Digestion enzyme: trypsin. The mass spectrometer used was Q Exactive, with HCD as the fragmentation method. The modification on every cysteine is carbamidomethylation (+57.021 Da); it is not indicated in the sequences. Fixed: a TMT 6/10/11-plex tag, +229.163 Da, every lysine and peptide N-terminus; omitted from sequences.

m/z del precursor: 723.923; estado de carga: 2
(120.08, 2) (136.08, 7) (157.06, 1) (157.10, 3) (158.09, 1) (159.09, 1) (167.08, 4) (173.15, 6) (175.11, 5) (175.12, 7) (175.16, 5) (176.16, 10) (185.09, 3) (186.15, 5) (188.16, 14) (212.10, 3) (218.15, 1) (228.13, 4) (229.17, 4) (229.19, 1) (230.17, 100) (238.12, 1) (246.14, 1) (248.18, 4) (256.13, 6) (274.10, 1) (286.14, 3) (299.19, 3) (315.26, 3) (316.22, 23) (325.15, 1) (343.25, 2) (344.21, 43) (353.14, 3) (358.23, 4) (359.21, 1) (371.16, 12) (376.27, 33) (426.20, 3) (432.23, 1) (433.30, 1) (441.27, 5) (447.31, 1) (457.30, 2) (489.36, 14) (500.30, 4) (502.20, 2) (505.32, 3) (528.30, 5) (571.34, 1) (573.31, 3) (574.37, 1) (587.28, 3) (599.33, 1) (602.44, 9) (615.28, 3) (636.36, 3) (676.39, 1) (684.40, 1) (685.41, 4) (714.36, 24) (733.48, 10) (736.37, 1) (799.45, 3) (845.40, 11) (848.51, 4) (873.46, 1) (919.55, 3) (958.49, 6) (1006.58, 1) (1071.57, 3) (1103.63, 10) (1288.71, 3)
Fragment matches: {"int. PS-CO": 157.10, "int. PS-H2O": 167.08, "int. PS": 185.09, "tag ion": 230.17, "int. PSA-H2O": 238.12, "int. PSA": 256.13, "int. SAD": 274.10, "a1": 316.22, "b1": 344.21, "int. PSAD": 371.16, "y1": 376.27, "b2": 441.27, "y2": 489.36, "a3": 500.30, "int. PSADM": 502.20, "b3": 528.30, "a4": 571.34, "b4": 599.33, "y3": 602.44, "int. PSADML": 615.28, "b5": 714.36, "y4": 733.48, "b6": 845.40, "y5": 848.51, "y6": 919.55, "b7": 958.49, "y7": 1006.58, "b8": 1071.57, "y8": 1103.63}
Assignment: NPSADMLLK
Confidence: 0.99
Share of listed intensity explained: 71%
Bonds covered: 8 of 8
Precursor neutral mass: 1445.831 Da